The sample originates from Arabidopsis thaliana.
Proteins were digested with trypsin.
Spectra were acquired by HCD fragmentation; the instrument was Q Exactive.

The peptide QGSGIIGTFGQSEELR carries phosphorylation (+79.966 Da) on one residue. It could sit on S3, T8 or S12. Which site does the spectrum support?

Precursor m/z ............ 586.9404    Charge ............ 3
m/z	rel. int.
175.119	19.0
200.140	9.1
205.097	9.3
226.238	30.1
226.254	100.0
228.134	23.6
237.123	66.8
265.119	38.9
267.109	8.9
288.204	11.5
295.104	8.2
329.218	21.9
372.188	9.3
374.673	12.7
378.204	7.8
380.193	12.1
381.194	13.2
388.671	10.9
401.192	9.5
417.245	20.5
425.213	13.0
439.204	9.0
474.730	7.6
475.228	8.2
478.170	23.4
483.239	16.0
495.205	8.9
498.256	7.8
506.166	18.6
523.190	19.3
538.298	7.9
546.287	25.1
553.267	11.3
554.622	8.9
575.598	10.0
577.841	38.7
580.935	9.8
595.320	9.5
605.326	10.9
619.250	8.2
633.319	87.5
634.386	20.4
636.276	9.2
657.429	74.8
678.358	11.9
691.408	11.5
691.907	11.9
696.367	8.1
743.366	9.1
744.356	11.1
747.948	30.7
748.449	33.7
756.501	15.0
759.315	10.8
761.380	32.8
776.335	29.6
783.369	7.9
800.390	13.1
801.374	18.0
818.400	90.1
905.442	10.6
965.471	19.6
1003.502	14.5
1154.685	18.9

b5 at 523.190 and b6 at 636.276 can be explained by S3 but not by T8. Ion(s) y5 at 633.319, y6 at 761.380 and y7 at 818.400: match for S3, no match for S12. The modified residue is S3: QGS[+79.9663]GIIGTFGQSEELR.

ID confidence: 99%
Fragment assignments: 818.40 y7 | 633.32 y5 | 761.38 y6 | 776.34 b8-H2O | 546.29 y4 | 417.25 y3 | 965.47 y8 | 523.19 b5 | 175.12 y1 | 506.17 b5-NH3 | 801.37 y7-NH3 | 483.24 y8²⁺ | 381.19 y6²⁺ | 800.39 y7-H2O | 425.21 b5-H3PO4 | 288.20 y2 | 553.27 y10-H2O²⁺ | 744.36 y6-NH3 | 580.94 precursor-H2O³⁺ | 401.19 y7-NH3²⁺ | 595.32 b7-H3PO4 | 205.10 int(FG) | 372.19 y6-H2O²⁺ | 636.28 b6 | 743.37 y6-H2O | 475.23 y8-NH3²⁺ iso1 | 619.25 b6-NH3 | 696.37 b8-H3PO4 | 538.30 b6-H3PO4 | 474.73 y8-NH3²⁺
Likely interfering peptide: TYLNLPSDVVPATLKK, 3+, precursor 587.01. Ions: 265.12 b2 | 378.20 b3 | 605.33 b5 | 657.43 y6 | 756.50 y7 | 1154.69 y11